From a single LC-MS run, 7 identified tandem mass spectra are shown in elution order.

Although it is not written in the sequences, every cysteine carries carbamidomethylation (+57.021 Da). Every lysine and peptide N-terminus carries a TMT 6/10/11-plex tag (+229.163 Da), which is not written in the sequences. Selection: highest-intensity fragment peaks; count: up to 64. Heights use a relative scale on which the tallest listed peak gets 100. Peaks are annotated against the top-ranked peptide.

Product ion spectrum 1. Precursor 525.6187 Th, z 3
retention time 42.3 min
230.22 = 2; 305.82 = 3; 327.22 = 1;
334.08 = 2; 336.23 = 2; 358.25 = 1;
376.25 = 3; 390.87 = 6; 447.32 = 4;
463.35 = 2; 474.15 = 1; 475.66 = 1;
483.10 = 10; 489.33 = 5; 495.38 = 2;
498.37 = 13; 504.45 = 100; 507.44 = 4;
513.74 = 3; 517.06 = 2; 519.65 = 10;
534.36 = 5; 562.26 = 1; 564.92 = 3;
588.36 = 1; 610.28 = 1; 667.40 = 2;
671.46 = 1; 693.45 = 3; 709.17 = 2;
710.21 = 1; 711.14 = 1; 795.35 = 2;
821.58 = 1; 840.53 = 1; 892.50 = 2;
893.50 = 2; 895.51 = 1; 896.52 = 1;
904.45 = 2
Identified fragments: 376.25: y1 +K, 305.82: y3++ +PH, 390.87: y5++ +LG, 795.35: b5, 483.10: b7++ +LG, 892.50: y6-NH3, 519.65: prec-H2O+++
Top candidate: AM(ox)AM(ox)ELGPHK
Confidence in the match: probable, 90%
Other candidates: none
Monoisotopic mass: 1573.8362 Da
Mass error: -1.2 ppm
Cleavages seen: 3 of 9
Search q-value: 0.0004
From protein: Carbonyl reductase [NADPH] 2 (Cbr2, P08074)
Precursor neutral mass: 1573.834 Da

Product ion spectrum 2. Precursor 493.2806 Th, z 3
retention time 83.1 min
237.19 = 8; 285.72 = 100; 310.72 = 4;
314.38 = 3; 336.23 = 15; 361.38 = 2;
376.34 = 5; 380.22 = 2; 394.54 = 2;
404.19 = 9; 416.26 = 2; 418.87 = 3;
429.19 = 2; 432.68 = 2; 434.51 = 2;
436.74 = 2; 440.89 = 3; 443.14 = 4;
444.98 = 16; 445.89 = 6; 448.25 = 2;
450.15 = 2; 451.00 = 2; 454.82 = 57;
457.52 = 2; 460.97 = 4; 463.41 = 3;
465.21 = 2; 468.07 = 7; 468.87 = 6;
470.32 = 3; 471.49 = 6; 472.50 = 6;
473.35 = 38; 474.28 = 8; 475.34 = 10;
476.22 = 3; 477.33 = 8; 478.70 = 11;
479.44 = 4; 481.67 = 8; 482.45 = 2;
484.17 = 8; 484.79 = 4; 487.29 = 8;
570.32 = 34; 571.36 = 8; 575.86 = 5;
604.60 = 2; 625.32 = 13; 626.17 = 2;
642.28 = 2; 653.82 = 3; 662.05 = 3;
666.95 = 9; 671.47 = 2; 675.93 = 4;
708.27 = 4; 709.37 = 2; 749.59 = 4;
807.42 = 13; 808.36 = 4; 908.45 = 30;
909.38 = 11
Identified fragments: 376.34: y1 +K, 473.35: y2 +P, 570.32: y3 +P, 285.72: y3++, 671.47: y4 +T, 336.23: y4++, 416.26: b2 +GE, 708.27: b4 +YE, 807.42: b5 +V, 404.19: b5++, 908.45: b6 +T, 454.82: b6++, 474.28: y2 isotope, 571.36: y3 isotope, 709.37: b4 isotope, 808.36: b5 isotope, 909.38: b6 isotope
Top candidate: GEYEVTPPK
Confidence in the match: confident, 99%
Other candidates: none
Monoisotopic mass: 1476.8230 Da
Mass error: -2.0 ppm
Cleavages seen: 6 of 8
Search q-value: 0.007
From protein: AHNAK nucleoprotein (Ahnak, E9Q616)
Precursor neutral mass: 1476.820 Da

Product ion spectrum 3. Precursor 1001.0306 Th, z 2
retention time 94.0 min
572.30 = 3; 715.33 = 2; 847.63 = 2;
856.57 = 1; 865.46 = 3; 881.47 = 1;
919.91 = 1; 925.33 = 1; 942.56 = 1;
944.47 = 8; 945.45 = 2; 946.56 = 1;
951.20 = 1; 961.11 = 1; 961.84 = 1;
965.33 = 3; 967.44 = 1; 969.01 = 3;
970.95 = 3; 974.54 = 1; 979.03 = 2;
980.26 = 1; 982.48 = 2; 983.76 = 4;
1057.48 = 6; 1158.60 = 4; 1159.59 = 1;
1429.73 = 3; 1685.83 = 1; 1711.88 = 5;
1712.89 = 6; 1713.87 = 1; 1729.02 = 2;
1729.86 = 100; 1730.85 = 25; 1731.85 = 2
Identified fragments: 715.33: y6, 1429.73: y12, 572.30: b3 +NID, 1729.86: b13, 865.46: b13++, 1711.88: b13-H2O, 1712.89: b13-NH3, 1713.87: b13-NH3 isotope, 1730.85: b13 isotope
Top candidate: NIDRTDLQTITNDPR
Confidence in the match: probable, 90%
Other candidates: none
Monoisotopic mass: 2000.0490 Da
Mass error: -1.2 ppm
Cleavages seen: 3 of 14
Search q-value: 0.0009
From protein: Collagen alpha-3(VI) chain (Col6a3, E9PWQ3)
Precursor neutral mass: 2000.047 Da

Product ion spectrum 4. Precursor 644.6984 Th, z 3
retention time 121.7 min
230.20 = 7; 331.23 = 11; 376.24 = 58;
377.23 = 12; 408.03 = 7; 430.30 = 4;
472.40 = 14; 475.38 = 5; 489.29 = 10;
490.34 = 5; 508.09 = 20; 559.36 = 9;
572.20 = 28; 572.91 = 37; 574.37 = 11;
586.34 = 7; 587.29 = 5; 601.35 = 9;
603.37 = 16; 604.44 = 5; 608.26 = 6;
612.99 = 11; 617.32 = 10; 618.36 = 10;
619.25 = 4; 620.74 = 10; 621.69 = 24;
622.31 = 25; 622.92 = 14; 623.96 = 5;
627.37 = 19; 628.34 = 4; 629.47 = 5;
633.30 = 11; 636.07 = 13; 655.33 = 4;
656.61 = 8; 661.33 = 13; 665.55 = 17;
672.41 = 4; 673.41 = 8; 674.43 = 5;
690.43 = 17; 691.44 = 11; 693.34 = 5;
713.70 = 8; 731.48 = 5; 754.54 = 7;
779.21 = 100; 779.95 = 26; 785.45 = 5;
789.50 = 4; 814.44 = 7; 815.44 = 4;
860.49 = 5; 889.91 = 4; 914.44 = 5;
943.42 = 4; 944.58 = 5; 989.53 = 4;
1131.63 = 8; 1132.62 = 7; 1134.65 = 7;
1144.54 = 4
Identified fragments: 376.24: y1 +K, 489.29: y2 +I, 603.37: y3 +N, 690.43: y4 +S, 789.50: y5 +V, 989.53: y7 +AE, 331.23: b1 +T, 814.44: b5, 943.42: b6 +E, 472.40: b6++, 508.09: b7++ +A, 572.20: b8++ +E, 622.31: b9++ +V, 665.55: b10++ +S, 779.21: b12++ +NI, 586.34: y3-NH3, 672.41: y4-H2O, 612.99: b9-H2O++, 559.36: a3, 377.23: y1 isotope, 490.34: y2 isotope, 604.44: y3 isotope, 815.44: b5 isotope
Top candidate: TQQQVEAEVSNIK
Confidence in the match: confident, 99%
Other candidates: none
Monoisotopic mass: 1931.0730 Da
Mass error: +0.2 ppm
Cleavages seen: 9 of 12
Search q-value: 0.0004
From protein: COP9 signalosome complex subunit 7b (Cops7b, Q8BV13)
Precursor neutral mass: 1931.073 Da

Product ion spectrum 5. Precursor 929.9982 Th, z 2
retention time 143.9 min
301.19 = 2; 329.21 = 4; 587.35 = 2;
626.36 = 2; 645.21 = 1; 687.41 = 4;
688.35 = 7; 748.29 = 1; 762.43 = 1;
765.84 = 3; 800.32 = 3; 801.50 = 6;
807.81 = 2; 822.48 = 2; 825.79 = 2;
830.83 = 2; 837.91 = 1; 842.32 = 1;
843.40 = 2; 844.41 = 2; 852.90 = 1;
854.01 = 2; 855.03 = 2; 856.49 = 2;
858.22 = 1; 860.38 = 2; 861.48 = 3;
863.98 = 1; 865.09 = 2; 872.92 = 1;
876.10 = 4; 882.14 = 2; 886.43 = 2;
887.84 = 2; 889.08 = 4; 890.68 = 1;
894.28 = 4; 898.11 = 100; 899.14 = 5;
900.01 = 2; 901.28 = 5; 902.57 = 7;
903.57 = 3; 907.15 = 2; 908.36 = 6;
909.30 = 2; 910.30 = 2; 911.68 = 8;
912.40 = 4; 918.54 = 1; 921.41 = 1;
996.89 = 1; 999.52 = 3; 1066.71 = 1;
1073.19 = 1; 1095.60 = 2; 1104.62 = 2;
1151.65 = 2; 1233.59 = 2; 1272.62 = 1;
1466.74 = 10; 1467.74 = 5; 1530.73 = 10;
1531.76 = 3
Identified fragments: 587.35: y5, 688.35: y6 +T, 801.50: y7 +L, 902.57: y8 +T, 999.52: y9 +P, 1530.73: y14, 765.84: y14++, 329.21: b1 +V, 626.36: b4 +PAE, 1272.62: b10, 903.57: y8 isotope, 1531.76: y14 isotope
Top candidate: VPAESM(ox)PTLTPAFPR
Confidence in the match: probable, 90%
Other candidates: none
Monoisotopic mass: 1857.9862 Da
Mass error: -2.3 ppm
Cleavages seen: 7 of 14
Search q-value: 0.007
From protein: Lysine-specific demethylase 3B (Kdm3b, Q6ZPY7)
Precursor neutral mass: 1857.982 Da

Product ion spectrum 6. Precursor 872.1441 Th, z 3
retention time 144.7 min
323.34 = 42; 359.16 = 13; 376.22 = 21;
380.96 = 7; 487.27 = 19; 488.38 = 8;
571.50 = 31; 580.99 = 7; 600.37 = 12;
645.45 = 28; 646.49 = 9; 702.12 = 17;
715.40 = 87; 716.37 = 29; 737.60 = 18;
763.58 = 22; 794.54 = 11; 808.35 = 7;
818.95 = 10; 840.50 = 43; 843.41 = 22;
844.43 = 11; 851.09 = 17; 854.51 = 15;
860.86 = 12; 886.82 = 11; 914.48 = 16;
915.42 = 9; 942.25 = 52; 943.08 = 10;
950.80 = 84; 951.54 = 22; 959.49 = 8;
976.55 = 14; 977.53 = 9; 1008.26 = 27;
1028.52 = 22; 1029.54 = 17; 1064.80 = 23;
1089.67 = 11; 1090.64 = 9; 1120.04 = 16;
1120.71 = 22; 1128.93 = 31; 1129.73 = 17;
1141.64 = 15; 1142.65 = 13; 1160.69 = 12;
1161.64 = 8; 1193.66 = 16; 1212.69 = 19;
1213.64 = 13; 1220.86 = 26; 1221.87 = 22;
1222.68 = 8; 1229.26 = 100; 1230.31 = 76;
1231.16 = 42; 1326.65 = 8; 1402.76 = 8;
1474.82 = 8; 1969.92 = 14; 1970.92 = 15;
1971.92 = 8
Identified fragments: 376.22: y1 +K, 645.45: y3 +IR, 323.34: y3++, 380.96: y4++ +D, 976.55: y6 +SE, 1089.67: y7 +L, 1160.69: y8 +A, 580.99: y8++, 1402.76: y10 +NQ, 702.12: y10++, 737.60: y11++ +A, 851.09: y13++ +NL, 886.82: y14++ +A, 950.80: y15++ +Q, 1008.26: y16++ +D, 1064.80: y17++ +L, 1128.93: y18++ +Q, 359.16: b1 +E, 487.27: b2 +Q, 600.37: b3 +L, 715.40: b4 +D, 843.41: b5 +Q, 914.48: b6 +A, 1028.52: b7 +N, 1141.64: b8 +L, 571.50: b8++, 1212.69: b9 +A, 1326.65: b10 +N, 763.58: b12++ +QA, 1969.92: b16, 1120.04: b18++ +IR, 959.49: y6-NH3, 854.51: b14-H2O++, 488.38: b2 isotope, 646.49: y3 isotope, 716.37: b4 isotope, 844.43: b5 isotope, 915.42: b6 isotope, 977.53: y6 isotope, 1029.54: b7 isotope, 1090.64: y7 isotope, 1161.64: y8 isotope, 1213.64: b9 isotope, 1970.92: b16 isotope
Top candidate: EQLDQANLANQALSEDIRK
Confidence in the match: confident, 99%
Other candidates: none
Monoisotopic mass: 2613.4128 Da
Mass error: -0.9 ppm
Cleavages seen: 16 of 18
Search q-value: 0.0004
From protein: Rootletin (Crocc, Q8CJ40)
Precursor neutral mass: 2613.410 Da

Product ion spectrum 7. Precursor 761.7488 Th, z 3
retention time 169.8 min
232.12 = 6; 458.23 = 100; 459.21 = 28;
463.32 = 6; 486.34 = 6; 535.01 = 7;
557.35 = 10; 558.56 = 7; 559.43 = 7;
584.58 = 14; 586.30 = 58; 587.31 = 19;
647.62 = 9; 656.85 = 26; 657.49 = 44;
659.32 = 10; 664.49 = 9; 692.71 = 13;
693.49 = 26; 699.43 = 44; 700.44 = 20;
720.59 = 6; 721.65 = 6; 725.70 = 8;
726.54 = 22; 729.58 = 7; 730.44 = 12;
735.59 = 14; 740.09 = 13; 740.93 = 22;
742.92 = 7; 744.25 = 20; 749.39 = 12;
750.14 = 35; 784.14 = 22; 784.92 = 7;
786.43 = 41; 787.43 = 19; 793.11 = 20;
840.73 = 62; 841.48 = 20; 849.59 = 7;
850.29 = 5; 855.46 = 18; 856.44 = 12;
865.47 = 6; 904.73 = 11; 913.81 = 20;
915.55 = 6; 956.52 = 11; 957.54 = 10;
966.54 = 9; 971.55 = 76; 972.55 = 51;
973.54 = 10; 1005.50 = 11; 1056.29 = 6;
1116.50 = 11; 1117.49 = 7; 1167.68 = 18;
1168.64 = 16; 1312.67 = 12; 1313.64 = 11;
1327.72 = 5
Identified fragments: 232.12: y2 +GR, 458.23: y4 +PE, 586.30: y5 +Q, 956.52: y9, 1116.50: y10 +C, 1312.67: y12 +PV, 656.85: y12++, 971.55: b8, 486.34: b8++, 1167.68: b10 +PV, 584.58: b10++, 1327.72: b11 +C, 664.49: b11++, 692.71: b12++ +G, 913.81: b16++, 904.73: b16-H2O++, 699.43: b5 or y6, 749.39: y14++ or b13++, 784.14: b14-H2O++ or y15-H2O++, 786.43: y7 or b6, 793.11: b14++ or y15++, 459.21: y4 isotope, 587.31: y5 isotope, 972.55: b8 isotope, 1117.49: y10 isotope, 1168.64: b10 isotope, 1313.64: y12 isotope
Top candidate: GVTVLSGQPVCGLSLQPEGR
Confidence in the match: probable, 90%
Other candidates: none
Monoisotopic mass: 2282.2256 Da
Mass error: -0.4 ppm
Cleavages seen: 7 of 19
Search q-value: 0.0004
From protein: Protoporphyrinogen oxidase (Ppox, P51175)
Precursor neutral mass: 2282.225 Da

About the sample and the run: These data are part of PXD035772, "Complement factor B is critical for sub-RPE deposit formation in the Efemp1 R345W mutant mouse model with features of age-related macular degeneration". Sample: Mus musculus. Proteolysis was carried out with trypsin. The instrument was Orbitrap Fusion Lumos, and the fragmentation method was CID. Low-resolution MS/MS; allow 0.5 m/z on fragment masses.